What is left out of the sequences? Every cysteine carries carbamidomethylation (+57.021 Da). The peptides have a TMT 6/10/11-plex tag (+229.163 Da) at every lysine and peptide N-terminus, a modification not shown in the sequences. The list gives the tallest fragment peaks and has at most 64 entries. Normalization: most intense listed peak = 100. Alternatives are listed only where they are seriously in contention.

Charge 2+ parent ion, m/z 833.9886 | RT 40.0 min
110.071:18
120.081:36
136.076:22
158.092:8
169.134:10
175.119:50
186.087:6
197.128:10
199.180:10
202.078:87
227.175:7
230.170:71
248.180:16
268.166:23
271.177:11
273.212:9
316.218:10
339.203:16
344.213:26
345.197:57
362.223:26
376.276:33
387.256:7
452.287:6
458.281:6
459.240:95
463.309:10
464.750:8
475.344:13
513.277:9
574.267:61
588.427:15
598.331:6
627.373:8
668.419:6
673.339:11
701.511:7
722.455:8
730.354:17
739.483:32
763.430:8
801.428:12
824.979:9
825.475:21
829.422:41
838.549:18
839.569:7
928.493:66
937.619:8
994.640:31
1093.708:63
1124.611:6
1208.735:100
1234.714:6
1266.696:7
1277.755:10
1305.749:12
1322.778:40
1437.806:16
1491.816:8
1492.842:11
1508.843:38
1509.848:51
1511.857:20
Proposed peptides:
* N(+0.98)NDVGVVPVAALIR, probability 50%
* N(+0.98)NDVGVVPVAALLR, probability 50%
Peaks accounted for (best match): 175.119 = y(1) | 739.483 = y(7) | 838.549 = y(8) | 937.619 = y(9) | 994.640 = y(10) | 1093.708 = y(11) | 1208.735 = y(12) | 1322.778 = y(13) | 345.197 = b(1) | 459.240 = b(2) | 574.267 = b(3) | 673.339 = b(4) | 730.354 = b(5) | 829.422 = b(6) | 928.493 = b(7) | 1124.611 = b(9) | 1266.696 = b(11) | 158.092 = y(1)-NH3 | 271.177 = y(2)-NH3 | 722.455 = y(7)-NH3 | 1305.749 = y(13)-NH3 | 801.428 = a(6) | 824.979 = precursor-H2O++ | 825.475 = precursor-NH3++ | 169.134 = VP-CO internal | 197.128 = VP internal | 199.180 = LI-CO internal | 227.175 = LI internal | 268.166 = PVA internal | 339.203 = PVAA internal | 452.287 = PVAAL internal | 230.170 = cleaved tag

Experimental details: Material from Chryseobacterium sp. P567 was analysed. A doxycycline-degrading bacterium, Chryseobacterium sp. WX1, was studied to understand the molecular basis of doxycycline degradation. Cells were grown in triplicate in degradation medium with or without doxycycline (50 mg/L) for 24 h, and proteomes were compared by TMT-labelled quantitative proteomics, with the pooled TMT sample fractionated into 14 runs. The sample: strain: WX1; material: cells; time: 24 h; medium: doxycycline degradation medium. Peptides were generated by digestion with trypsin. How were the spectra acquired? On Orbitrap Exploris 480, using HCD.